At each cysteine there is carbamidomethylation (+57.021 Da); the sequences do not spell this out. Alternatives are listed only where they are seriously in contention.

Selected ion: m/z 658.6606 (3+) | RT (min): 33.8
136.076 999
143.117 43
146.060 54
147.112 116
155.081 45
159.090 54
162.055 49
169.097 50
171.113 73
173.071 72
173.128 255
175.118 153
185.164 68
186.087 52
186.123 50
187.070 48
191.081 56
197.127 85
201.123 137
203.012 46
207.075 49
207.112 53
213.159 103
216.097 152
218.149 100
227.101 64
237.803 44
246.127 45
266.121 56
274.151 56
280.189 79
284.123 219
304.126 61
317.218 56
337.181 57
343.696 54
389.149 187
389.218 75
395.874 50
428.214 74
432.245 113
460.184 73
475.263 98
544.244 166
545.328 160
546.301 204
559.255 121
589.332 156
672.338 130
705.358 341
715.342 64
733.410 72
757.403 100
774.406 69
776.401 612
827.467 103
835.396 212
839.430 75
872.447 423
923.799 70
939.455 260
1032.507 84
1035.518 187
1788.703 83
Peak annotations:
Imm-Y	136.076
VA-28 internal	143.117
y1	147.112
PA internal	169.097
VA internal	171.113
a2	173.128
AD internal	187.070
b2	201.123
y2	218.149
PAD internal	284.123
y3	317.218
b6(2+)	343.696
CID internal	389.149
KPY internal	389.218
b8-17(2+)	428.214
y4	432.245
ACID internal	460.184
y5	545.328
b5	589.332
y6	705.358
y7	776.401
b8	872.447
y8	939.455
b9	1035.518
Top hit: TVKPYPADYYACIDVAK, 0.99
Mods: only the fixed ones | Elemental formula: C91H136N20O27S | Error: -0.2 ppm | Organism: Pseudoramibacter alactolyticus | Order not shown by the fragments: T1-V2, K3-Y5, A7-D8

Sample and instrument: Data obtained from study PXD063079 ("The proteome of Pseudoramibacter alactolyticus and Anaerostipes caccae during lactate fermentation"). Organisms in this study: Anaerostipes caccae and Pseudoramibacter alactolyticus. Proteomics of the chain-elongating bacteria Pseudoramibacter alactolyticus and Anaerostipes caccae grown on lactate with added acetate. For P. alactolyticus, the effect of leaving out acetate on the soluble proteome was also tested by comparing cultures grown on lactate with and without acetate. Sample details: material: cells; time: mid-exponential phase. The digest was prepared with trypsin. Note that the data were acquired on Q Exactive with HCD fragmentation.